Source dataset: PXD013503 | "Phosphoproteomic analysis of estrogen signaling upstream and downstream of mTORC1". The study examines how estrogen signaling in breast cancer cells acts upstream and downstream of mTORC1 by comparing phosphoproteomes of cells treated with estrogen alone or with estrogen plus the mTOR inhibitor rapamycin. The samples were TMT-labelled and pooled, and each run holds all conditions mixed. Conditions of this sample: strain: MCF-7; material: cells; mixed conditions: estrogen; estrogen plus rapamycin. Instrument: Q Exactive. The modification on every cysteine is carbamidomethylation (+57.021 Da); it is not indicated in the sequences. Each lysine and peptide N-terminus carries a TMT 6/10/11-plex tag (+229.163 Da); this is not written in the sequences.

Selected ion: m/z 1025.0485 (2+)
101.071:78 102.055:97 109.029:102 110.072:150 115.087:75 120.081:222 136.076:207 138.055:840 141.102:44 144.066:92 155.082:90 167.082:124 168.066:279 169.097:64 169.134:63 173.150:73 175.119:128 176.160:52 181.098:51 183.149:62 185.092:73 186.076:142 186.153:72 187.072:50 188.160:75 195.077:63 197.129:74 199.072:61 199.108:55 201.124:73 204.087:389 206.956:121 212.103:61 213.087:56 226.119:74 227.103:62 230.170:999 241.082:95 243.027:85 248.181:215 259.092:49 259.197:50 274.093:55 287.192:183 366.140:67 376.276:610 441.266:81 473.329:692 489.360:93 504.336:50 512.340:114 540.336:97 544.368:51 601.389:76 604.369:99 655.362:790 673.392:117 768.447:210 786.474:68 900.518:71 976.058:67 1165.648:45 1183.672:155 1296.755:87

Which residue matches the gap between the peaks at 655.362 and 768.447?
Gap 113.085: leucine or isoleucine (L/I), residue mass 113.084.

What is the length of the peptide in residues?
It contains 15 residues.

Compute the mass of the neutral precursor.
2048.082 Da = 2 × (m/z − 1.00728).

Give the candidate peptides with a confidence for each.
1. GPGVDLPSVNLS[+79.9663]MPK (high, 99%)

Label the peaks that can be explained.
y1 (376.28), y2 (473.33), y3 (604.37), b1 (287.19), b3 (441.27), b4 (540.34), b5 (655.36), b6 (768.45), b10 (1165.65), y4-H3PO4 (673.39), y5-H3PO4 (786.47), y6-H3PO4 (900.52), y9-H3PO4 (1183.67), y10-H3PO4 (1296.76), a1 (259.20), a4 (512.34), precursor-H3PO4++ (976.06), cleaved tag (230.17)

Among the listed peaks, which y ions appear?
y1, y2 and y3.

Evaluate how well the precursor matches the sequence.
Using the theoretical m/z of 1025.0464, one obtains an error of +2.0 ppm.